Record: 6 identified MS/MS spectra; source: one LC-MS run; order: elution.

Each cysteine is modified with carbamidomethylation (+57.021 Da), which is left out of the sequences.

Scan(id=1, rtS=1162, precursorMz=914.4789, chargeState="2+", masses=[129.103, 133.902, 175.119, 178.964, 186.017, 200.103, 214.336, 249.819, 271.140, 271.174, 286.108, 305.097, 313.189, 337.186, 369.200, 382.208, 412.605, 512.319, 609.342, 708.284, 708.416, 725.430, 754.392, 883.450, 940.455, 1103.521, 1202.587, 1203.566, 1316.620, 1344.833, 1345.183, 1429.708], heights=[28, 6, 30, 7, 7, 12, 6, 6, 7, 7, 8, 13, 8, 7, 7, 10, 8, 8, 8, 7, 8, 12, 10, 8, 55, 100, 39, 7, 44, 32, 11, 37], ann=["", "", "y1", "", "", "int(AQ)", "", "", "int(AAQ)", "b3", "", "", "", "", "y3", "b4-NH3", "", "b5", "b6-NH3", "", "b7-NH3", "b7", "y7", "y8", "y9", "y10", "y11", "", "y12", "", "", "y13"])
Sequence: KAAQLNVYGENTGLGHR
P(correct): 99%

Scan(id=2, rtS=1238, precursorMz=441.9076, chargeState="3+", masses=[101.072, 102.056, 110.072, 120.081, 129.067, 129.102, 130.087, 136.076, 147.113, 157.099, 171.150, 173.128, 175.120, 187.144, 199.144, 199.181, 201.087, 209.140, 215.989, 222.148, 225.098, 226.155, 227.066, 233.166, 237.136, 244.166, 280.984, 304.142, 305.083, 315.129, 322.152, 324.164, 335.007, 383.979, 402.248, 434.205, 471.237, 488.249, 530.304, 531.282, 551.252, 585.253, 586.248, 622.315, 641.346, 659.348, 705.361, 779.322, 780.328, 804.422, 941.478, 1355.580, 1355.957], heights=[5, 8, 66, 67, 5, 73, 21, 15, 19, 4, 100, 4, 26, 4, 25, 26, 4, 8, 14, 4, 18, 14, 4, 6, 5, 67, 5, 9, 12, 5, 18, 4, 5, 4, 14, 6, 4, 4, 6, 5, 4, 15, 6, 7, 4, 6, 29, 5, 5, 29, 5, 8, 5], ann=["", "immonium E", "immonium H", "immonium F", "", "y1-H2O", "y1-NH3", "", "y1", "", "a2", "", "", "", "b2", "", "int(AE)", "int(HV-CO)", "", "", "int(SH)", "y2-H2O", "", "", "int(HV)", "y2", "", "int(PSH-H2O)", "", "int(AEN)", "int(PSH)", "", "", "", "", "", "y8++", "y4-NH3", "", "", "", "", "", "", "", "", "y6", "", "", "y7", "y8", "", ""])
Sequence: VVPSHVAENFPK
P(correct): 99%

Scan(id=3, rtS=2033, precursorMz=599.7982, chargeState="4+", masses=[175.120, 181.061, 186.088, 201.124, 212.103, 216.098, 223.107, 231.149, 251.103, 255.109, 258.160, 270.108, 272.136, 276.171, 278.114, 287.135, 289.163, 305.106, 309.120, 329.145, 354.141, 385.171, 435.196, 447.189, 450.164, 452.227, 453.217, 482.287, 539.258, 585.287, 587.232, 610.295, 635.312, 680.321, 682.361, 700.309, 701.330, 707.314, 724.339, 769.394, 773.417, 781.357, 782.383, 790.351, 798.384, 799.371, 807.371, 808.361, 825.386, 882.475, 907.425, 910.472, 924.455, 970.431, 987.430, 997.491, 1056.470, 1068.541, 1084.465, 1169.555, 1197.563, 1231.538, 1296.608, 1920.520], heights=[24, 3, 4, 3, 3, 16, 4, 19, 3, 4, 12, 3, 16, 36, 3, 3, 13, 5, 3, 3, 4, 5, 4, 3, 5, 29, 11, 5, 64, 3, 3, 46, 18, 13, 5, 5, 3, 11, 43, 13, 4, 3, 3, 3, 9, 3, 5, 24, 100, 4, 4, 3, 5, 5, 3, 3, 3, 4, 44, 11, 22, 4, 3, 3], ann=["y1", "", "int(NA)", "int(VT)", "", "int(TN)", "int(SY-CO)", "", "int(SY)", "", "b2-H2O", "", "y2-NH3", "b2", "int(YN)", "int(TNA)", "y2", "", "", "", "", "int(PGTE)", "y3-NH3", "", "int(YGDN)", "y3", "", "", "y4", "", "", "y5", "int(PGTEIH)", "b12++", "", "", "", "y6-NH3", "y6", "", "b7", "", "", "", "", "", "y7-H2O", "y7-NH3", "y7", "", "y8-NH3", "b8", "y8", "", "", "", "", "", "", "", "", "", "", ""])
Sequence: KFPGTEIHYGDNLVTNASYNR
P(correct): 99%
Likely also present: EGANVLM[+15.9949]ADISAEAVHR [z=3] - y4 482.287, y6 682.361, y7 769.394, y8 882.475, y10 1068.541

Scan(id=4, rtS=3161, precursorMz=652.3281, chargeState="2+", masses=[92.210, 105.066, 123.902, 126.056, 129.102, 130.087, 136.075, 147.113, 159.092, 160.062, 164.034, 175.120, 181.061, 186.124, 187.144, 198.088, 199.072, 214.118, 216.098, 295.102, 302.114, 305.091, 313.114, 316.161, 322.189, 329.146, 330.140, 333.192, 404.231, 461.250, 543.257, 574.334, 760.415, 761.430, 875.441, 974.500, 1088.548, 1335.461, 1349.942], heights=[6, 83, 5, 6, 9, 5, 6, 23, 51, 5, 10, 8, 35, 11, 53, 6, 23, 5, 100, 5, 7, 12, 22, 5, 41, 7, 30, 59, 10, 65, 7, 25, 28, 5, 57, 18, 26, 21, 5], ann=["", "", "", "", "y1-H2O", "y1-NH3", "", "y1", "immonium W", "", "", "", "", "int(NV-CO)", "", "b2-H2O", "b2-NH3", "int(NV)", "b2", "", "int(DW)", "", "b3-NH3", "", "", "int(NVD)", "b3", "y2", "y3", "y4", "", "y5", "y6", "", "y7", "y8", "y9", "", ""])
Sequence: SQNVDWLGAWK
P(correct): 99%

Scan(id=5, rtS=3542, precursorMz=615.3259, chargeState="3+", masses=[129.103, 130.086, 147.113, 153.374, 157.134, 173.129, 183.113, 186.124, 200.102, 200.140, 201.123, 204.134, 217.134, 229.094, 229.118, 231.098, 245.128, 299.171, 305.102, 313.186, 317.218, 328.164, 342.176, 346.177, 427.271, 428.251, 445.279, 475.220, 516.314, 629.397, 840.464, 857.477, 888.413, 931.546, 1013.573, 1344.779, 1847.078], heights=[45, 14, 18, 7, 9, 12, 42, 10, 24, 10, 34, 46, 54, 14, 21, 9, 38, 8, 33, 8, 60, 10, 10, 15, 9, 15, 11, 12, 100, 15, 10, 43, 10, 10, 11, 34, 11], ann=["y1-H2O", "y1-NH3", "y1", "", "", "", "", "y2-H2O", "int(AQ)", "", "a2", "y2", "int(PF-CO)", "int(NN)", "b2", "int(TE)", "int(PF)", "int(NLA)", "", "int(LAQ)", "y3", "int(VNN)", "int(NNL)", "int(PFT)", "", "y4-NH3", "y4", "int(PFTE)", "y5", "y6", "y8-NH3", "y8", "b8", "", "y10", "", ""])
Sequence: LDPFTEQGVNNLAQLGK
P(correct): 99%

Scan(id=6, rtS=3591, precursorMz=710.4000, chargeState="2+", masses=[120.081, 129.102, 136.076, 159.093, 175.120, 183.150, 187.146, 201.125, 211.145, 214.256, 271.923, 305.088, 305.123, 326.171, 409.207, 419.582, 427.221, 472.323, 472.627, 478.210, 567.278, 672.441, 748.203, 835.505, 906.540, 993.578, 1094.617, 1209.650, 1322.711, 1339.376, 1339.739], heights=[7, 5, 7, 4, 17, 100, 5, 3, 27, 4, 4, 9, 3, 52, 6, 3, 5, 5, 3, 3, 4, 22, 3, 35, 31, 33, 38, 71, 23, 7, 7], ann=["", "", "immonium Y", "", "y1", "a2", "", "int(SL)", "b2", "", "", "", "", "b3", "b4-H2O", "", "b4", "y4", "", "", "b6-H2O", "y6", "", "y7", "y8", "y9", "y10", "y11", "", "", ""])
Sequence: PLDTSAYSLALLR
P(correct): 99%

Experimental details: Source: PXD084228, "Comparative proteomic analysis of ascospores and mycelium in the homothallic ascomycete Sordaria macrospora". Origin (species): Sordaria macrospora. The sample: genotype: wild type; medium: SWG medium. Proteolytic enzyme: trypsin. Acquisition details: instrument Q Exactive HF, fragmentation HCD.